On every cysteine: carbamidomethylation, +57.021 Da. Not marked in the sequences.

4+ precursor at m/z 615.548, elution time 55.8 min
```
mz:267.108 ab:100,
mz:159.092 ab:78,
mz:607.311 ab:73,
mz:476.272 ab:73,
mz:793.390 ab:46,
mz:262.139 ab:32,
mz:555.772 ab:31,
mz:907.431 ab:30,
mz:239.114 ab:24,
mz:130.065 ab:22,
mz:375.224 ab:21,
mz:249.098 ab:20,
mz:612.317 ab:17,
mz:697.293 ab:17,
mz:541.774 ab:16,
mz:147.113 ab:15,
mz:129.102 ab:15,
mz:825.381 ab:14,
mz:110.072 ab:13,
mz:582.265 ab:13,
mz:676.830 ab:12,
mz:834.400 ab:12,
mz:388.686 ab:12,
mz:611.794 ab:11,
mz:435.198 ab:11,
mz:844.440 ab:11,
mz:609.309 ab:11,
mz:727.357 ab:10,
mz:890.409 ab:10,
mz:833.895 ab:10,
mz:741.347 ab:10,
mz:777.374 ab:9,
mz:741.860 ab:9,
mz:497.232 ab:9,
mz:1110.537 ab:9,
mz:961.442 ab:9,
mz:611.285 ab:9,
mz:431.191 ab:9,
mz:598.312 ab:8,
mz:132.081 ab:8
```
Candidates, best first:
  HEPAFDKWVIEEANWMTLDK (99%)
Elemental formula: C113H163N27O33S; Protein's organism: Homo sapiens
Fragment matches: b2 267.108, W immonium 159.092, y5 607.311, y4 476.272, y6 793.390, y2 262.139, b9^2+ 555.772, y7 907.431, a2 239.114, y3 375.224, b2-H2O 249.098, b10^2+ 612.317, b6 697.293, y1 147.113, y1-H2O 129.102, b7 825.381, H immonium 110.072, b5 582.265, b11^2+ 676.830, b14^2+ 13C 834.400, y6-NH3^2+ 388.686, b4 435.198, y7-NH3 890.409, b14^2+ 833.895, b8-H2O^2+ 497.232, b9 1110.537, y8-NH3 961.442, precursor-NH3^4+ 611.285, internal-PAFD 431.191

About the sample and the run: Species: Homo sapiens. Digestion: trypsin. Method used for fragmentation: HCD.